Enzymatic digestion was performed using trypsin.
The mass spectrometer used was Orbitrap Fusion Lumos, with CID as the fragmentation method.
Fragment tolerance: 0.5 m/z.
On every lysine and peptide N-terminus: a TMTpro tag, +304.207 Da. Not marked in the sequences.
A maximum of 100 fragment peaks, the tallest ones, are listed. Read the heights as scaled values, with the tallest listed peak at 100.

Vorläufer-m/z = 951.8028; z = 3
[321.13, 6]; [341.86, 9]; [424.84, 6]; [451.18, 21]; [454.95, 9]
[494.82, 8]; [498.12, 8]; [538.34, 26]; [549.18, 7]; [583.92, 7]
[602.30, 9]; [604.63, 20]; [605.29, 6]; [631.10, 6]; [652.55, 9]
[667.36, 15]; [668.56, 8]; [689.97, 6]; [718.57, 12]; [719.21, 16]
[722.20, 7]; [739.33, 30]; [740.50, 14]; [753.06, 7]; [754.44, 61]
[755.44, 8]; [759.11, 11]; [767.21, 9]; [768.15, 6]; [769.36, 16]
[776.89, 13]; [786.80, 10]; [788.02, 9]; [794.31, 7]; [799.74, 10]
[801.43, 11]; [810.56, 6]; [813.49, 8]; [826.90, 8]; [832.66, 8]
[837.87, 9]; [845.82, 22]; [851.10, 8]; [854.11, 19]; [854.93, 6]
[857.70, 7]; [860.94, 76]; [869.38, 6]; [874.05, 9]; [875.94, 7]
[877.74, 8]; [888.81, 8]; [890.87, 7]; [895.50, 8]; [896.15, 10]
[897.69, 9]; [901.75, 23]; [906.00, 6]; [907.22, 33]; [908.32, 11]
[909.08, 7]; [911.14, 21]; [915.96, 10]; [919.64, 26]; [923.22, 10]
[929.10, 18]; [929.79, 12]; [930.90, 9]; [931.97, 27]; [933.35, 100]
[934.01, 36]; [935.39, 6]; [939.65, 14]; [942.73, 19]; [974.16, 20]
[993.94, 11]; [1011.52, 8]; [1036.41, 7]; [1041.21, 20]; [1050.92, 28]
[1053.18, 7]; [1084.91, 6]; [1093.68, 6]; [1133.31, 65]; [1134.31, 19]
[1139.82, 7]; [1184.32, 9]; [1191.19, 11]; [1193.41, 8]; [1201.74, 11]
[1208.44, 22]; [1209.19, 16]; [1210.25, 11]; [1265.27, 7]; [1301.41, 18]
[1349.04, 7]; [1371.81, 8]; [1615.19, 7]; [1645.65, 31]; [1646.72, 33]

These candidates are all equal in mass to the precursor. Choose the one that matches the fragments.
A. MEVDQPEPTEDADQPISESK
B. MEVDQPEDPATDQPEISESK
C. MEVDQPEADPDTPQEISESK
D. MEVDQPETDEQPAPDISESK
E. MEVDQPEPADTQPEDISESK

Choose E, MEVDQPEPADTQPEDISESK. Matched b and y ions per candidate: 11 for A, 12 for B, 11 for C, 11 for D and 15 for E.

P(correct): 99%
Peak assignments: {"860.94": "y13 2+", "1133.31": "b7", "754.44": "y4", "907.22": "b5", "1646.72": "b12 iso1", "1645.65": "b12", "1050.92": "b16 2+", "538.34": "y2", "1208.44": "y8", "451.18": "y1", "974.16": "y15 2+", "1134.31": "b7 iso1", "1301.41": "b9", "719.21": "y10 2+", "667.36": "y3", "776.89": "y11 2+", "759.11": "b11 2+", "993.94": "b15 2+", "908.32": "b5 iso1", "755.44": "y4 iso1", "1084.91": "b17-H2O 2+"}